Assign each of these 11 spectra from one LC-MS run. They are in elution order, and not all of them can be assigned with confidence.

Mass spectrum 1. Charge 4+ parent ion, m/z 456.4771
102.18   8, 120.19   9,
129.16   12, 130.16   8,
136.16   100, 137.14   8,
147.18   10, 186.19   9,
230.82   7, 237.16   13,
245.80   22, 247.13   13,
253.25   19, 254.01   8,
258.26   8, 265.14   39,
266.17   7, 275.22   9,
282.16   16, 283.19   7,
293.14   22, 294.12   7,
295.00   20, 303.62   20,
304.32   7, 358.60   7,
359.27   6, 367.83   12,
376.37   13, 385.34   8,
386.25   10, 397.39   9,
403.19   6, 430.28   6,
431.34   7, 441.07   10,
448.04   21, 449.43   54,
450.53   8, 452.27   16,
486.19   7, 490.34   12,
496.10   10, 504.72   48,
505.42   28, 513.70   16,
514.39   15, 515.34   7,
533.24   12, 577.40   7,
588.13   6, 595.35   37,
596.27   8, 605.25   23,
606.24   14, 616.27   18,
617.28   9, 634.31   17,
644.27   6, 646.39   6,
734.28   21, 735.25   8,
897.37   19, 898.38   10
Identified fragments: 136.16 (imm Y), 449.43 (y7++), 504.72 (y8-H2O++), 595.35 (y9++), 605.25 (y5), 245.80 (y4++), 734.28 (y6), 897.37 (y7), 616.27 (b5-H2O), 634.31 (b5), 513.70 (y8++), 282.16 (b2-NH3), 452.27 (precursor-H2O++++), 367.83 (y6++), 490.34 (y4), 533.24 (b4), 898.38 (y7 isotope), 386.25 (b3), 147.18 (y1), 275.22 (y2), 397.39 (y9+++), 120.19 (imm F), 735.25 (y6 isotope), 385.34 (y3-H2O), 403.19 (y3)
Shortlist:
1) LK(cam)SFTYEYEDSKQK, probability 40%
2) (cam)-LKSFTYEYEDSKQK, probability 35%
The fragments leave the site open.

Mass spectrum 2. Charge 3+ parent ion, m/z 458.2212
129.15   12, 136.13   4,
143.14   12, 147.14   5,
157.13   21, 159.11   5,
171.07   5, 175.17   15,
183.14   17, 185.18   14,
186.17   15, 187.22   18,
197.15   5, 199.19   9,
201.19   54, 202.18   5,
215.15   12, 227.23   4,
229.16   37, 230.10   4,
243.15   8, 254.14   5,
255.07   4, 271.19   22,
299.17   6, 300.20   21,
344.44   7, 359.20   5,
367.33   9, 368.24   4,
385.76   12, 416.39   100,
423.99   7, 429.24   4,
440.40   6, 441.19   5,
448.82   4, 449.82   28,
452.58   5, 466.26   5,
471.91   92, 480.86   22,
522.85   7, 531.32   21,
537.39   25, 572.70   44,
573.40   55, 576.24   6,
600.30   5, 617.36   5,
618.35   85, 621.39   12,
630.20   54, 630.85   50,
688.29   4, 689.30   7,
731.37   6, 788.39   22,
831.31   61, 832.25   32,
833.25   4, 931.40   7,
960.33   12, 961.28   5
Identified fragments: 416.39 (y6++), 471.91 (y7-H2O++), 831.31 (y6), 630.20 (y10++), 201.19 (a2), 572.70 (y9++), 229.16 (b2), 832.25 (y6 isotope), 537.39 (y8++), 480.86 (y7++), 300.20 (b3), 157.13 (y1-H2O), 175.17 (y1), 621.39 (b6-H2O or y10-H2O++), 960.33 (y7), 961.28 (y7 isotope), 136.13 (imm Y)
Shortlist:
1) LDAIEPYH(cam)SDR, probability 70%

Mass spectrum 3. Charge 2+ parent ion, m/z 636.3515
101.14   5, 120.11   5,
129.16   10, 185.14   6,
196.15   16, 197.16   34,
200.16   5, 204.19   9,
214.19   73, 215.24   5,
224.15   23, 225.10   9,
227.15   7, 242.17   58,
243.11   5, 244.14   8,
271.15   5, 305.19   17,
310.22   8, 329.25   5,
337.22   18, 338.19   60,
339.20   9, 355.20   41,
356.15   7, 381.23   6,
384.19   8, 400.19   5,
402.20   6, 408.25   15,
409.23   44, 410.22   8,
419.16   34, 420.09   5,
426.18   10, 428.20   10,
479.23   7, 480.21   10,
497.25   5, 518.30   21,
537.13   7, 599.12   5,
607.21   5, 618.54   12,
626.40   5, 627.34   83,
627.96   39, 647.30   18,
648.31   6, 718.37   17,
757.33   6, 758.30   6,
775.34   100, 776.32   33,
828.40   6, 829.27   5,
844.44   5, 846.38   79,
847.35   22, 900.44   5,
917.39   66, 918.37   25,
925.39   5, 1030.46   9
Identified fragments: none made
Shortlist: not identified

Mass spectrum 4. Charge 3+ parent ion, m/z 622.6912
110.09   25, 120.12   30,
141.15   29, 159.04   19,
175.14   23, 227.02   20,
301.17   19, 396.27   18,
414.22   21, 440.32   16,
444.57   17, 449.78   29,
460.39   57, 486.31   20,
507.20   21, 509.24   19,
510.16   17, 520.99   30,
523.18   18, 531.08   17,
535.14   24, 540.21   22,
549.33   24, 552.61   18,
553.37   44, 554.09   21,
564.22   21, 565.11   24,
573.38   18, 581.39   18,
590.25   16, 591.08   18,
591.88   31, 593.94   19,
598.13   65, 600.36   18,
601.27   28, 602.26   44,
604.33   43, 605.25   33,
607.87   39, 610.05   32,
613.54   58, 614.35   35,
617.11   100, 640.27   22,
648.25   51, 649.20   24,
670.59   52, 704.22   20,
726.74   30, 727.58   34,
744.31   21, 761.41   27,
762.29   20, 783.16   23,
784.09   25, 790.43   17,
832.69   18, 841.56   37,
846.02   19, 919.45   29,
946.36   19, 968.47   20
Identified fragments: 617.11 (precursor-H2O+++), 613.54 (y10++), 670.59 (y11++), 648.25 (y5), 553.37 (b9++), 610.05 (b10++), 120.12 (imm F), 449.78 (y7++), 761.41 (y6), 110.09 (imm H), 535.14 (y4), 649.20 (y5 isotope), 175.14 (y1), 640.27 (b5), 414.22 (b3), 564.22 (y9++), 507.20 (y8++), 968.47 (b8), 509.24 (b4-H2O), 301.17 (b2), 396.27 (b3-H2O)
Shortlist:
1) K(cam)DILLVNDHLLNFVR, probability 60%
2) (cam)-KDILLVNDHLLNFVR, probability 10%
The fragments leave the site open.

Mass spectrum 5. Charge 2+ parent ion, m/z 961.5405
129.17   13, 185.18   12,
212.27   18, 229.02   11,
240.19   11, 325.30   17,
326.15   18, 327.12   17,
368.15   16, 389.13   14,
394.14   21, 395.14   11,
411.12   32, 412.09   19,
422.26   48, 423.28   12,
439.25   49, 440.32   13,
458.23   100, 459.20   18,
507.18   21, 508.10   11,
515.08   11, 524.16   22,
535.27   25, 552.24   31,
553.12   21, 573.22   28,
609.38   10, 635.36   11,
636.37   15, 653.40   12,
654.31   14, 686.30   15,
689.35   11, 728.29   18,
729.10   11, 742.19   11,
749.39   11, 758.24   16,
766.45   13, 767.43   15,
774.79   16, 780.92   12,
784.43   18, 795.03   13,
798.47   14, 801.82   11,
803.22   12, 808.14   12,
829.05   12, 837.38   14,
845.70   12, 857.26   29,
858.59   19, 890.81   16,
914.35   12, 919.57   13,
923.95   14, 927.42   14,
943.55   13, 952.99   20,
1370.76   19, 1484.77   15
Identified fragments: 458.23 (y4), 439.25 (b5), 422.26 (b5-NH3), 411.12 (a5), 552.24 (b6), 857.26 (y7), 573.22 (y5), 535.27 (b6-NH3), 1370.76 (y12), 459.20 (y4 isotope), 326.15 (b4), 212.27 (b3), 758.24 (y6), 636.37 (b7-NH3), 837.38 (b9), 440.32 (b5 isotope), 766.45 (b8), 423.28 (b5-NH3 isotope), 653.40 (b7), 635.36 (b7-H2O or y11++), 749.39 (b8-NH3)
Shortlist:
1) GGPNIITLADIVK(cam)DPVSR, probability 75%

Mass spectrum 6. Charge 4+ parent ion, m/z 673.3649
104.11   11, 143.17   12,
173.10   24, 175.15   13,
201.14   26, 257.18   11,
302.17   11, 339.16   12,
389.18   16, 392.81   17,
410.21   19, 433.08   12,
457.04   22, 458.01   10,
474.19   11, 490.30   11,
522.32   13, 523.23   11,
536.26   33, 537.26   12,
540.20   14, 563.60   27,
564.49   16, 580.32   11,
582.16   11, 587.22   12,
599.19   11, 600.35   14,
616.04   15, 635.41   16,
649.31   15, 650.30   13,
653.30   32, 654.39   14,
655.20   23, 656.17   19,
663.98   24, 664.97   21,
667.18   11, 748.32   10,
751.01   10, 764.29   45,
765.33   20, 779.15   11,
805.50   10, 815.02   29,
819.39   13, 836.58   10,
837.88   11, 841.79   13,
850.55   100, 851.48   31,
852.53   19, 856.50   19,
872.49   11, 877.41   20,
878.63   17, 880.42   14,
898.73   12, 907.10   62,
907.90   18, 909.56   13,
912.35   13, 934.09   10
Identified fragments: 850.55 (b17++), 907.10 (b18++), 764.29 (y6), 536.26 (y4), 815.02 (b16++), 877.41 (y7), 765.33 (y6 isotope), 389.18 (y3), 649.31 (y5), 880.42 (b9), 175.15 (y1), 537.26 (y4 isotope), 580.32 (b5), 490.30 (b10++), 934.09 (y17++), 751.01 (b15++)
Shortlist:
1) RPVINAGDGVGEHPTQALLDIFTIR via the M+1 peak, probability 85%
Modified residues: none | Share of listed intensity explained: 36% | Residues the ladder does not order: R1-N5, A6-D8, G11-T15, T23-I24

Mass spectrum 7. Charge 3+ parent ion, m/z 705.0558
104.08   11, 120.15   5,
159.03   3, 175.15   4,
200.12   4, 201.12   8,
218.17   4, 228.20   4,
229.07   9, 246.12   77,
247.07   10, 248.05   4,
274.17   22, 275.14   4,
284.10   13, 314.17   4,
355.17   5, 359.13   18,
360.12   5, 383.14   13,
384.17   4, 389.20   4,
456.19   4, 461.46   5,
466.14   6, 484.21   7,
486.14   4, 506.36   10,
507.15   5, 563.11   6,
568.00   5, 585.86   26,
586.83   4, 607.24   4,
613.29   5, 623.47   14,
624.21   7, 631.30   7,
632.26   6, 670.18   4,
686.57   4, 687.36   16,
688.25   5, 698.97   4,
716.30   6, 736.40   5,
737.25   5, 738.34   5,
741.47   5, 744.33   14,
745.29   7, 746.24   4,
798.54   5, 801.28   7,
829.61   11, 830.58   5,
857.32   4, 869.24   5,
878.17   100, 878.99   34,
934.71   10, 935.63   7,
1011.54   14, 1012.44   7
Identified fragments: 878.17 (y15++), 246.12 (b2), 585.86 (y15+++), 274.17 (y2), 359.13 (b3), 687.36 (y5), 623.47 (y16+++), 1011.54 (y8), 104.08 (imm M), 829.61 (y14++), 506.36 (y8++), 934.71 (y16++), 229.07 (b2-NH3), 624.21 (b6-H2O), 1012.44 (y8 isotope), 484.21 (y4-H2O), 120.15 (imm F), 688.25 (y5 isotope), 736.40 (y12++), 360.12 (b3 isotope), 456.19 (b4), 389.20 (y3), 175.15 (y1)
Shortlist:
1) MNLPGEVTFLPLNK(cam)LDVR, probability 70%

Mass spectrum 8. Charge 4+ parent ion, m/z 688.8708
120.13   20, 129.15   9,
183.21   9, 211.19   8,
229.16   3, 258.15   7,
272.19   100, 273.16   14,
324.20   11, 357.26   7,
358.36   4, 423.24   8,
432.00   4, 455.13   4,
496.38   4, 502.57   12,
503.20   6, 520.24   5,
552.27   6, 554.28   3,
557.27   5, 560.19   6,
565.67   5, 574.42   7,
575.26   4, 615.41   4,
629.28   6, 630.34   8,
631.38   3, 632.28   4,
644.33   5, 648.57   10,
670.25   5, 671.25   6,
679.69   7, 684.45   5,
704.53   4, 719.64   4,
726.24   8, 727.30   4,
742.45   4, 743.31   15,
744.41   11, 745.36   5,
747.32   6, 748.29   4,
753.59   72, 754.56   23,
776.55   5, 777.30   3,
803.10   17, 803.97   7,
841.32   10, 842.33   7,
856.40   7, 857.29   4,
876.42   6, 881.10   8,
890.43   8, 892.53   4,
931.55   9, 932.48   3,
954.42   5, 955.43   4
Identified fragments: none made
Shortlist: none found

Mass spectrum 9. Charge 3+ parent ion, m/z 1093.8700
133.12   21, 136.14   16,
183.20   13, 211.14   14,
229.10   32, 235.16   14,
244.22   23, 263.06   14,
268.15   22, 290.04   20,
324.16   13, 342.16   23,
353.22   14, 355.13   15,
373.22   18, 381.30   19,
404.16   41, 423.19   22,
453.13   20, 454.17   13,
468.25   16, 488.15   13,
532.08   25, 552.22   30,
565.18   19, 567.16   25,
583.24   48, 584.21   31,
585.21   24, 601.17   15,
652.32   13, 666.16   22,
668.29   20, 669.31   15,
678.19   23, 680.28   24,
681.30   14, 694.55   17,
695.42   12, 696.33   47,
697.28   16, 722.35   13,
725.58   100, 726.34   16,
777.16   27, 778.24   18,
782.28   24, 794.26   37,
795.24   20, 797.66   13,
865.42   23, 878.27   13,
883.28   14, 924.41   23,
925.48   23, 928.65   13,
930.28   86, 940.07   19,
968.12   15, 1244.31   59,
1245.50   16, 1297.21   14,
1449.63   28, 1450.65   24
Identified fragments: 725.58 (y12++), 404.16 (y3), 794.26 (b6), 552.22 (b4), 1449.63 (y12), 777.16 (b6-NH3), 567.16 (y4), 1450.65 (y12 isotope), 680.28 (y5), 865.42 (y6), 244.22 (y2), 666.16 (b5), 423.19 (b3), 795.24 (b6 isotope), 136.14 (imm Y), 968.12 (y17++), 235.16 (a2), 263.06 (b2), 883.28 (y15++)
Shortlist:
1) VYC(cam)ENQPMLPIGLSDIPGEAMVK(cam)LYC(cam)PK, probability 70%

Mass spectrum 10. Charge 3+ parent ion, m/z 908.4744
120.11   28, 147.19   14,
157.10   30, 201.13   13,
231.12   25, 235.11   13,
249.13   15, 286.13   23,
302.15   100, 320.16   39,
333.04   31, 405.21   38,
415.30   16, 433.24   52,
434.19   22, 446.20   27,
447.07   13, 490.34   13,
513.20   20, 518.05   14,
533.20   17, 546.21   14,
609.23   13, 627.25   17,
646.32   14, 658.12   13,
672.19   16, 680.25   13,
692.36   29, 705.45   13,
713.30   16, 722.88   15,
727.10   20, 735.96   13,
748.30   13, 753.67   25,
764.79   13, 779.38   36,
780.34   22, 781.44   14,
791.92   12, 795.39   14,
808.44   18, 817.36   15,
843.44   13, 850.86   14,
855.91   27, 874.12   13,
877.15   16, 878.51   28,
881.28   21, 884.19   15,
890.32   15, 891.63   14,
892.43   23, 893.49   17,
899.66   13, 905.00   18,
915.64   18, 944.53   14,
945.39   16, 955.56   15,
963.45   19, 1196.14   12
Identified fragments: 302.15 (b6++ or b3-H2O), 433.24 (b4), 320.16 (b3), 405.21 (a4), 779.38 (y7), 333.04 (y3), 692.36 (y6), 120.11 (imm F), 446.20 (y4), 892.43 (y8), 780.34 (y7 isotope), 963.45 (y9), 955.56 (y18++), 249.13 (b2), 546.21 (b5), 147.19 (y1), 843.44 (a9), 1196.14 (b23++)
Shortlist:
1) FTAIIGPNGSGK(cam)SNLMDAISFVLGEK, probability 25%
2) FTAIIGPNGSGKSNLM(cam)DAISFVLGEK, probability 5%
The fragments leave the site open.

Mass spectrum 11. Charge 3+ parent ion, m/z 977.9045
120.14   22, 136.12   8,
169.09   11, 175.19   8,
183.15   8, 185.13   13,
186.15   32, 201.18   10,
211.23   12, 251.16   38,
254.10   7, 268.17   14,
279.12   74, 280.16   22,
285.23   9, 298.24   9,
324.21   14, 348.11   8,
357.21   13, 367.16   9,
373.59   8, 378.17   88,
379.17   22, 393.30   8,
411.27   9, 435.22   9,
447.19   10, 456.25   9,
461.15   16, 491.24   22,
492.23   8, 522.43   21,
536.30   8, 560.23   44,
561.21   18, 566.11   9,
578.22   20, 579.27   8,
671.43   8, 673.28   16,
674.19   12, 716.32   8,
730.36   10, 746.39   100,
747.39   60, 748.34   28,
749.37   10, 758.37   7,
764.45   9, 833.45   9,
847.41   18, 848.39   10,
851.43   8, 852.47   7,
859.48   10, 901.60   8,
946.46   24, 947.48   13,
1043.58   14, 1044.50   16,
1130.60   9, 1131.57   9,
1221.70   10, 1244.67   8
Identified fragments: 746.39 (y6), 378.17 (b3), 279.12 (b2), 747.39 (y6 isotope), 560.23 (b5-H2O), 251.16 (a2), 946.46 (b9 or y8), 491.24 (b4), 120.14 (imm F), 379.17 (b3 isotope), 522.43 (y9++), 578.22 (b5), 847.41 (b8), 561.21 (b5-H2O isotope), 673.28 (b6-H2O), 1043.58 (y9), 848.39 (b8 isotope), 1221.70 (y22++), 859.48 (y7), 730.36 (b7-H2O or y13-H2O++), 1130.60 (y10), 435.22 (y3), 901.60 (b16++), 579.27 (b5 isotope), 492.23 (b4 isotope), 536.30 (y4), 671.43 (b12++), 373.59 (y6++), 175.19 (y1), 136.12 (imm Y)
Shortlist:
1) DYVISLGVVK(cam)PLLSFISPSIPITFLR, probability 70%

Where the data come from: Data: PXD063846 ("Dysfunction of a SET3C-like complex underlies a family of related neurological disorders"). The sample was taken from Mus musculus. Sample details: material: cells; treatment: bait: wild-type EGFP-ANKRD11. The protein sample was treated with trypsin for digestion. Fragmentation = HCD. Fragment m/z values are accurate only to about 0.5.